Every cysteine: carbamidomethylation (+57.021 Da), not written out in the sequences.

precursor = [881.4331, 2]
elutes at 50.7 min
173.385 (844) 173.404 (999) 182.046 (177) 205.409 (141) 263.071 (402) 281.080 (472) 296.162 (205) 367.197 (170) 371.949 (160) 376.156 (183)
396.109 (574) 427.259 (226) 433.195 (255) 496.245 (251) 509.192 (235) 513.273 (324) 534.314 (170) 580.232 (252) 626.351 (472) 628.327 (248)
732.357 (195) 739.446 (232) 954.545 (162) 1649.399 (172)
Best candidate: QALAEIISQVEALDM(ox)D
Conf.: strong, 90%
Monoisotopic mass: 1760.8502 Da
Cleavages seen: 7 of 15
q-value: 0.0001
From protein: Thioredoxin (trxC, A0A0D8FYM1)
Residues: 94-109
Observed mass: 1760.852 Da
Peak identities:
173.385 (844)[?] 173.404 (999)[?] 182.046 (177)[?] 205.409 (141)[?] 263.071 (402)[y2-H2O] 281.080 (472)[y2] 296.162 (205)[b3-NH3] 367.197 (170)[b4-NH3] 371.949 (160)[?] 376.156 (183)[internal-LDM(ox)]
396.109 (574)[y3] 427.259 (226)[internal-LAEI] 433.195 (255)[?] 496.245 (251)[b5-NH3] 509.192 (235)[y4] 513.273 (324)[b5] 534.314 (170)[?] 580.232 (252)[y5] 626.351 (472)[b6] 628.327 (248)[?]
732.357 (195)[?] 739.446 (232)[b7] 954.545 (162)[?] 1649.399 (172)[?]

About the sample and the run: Source species: Ferrimicrobium acidiphilum DSM 19497. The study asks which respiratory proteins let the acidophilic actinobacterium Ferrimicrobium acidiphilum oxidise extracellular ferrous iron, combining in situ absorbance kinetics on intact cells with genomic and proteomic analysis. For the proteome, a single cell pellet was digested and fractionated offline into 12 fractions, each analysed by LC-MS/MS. Experimental condition: run type: fraction series; strain: DSM 19497; material: cells; fraction: basic reverse phase fraction 09. The enzyme used for digestion was trypsin. Which instrument and fragmentation? Orbitrap Fusion and HCD.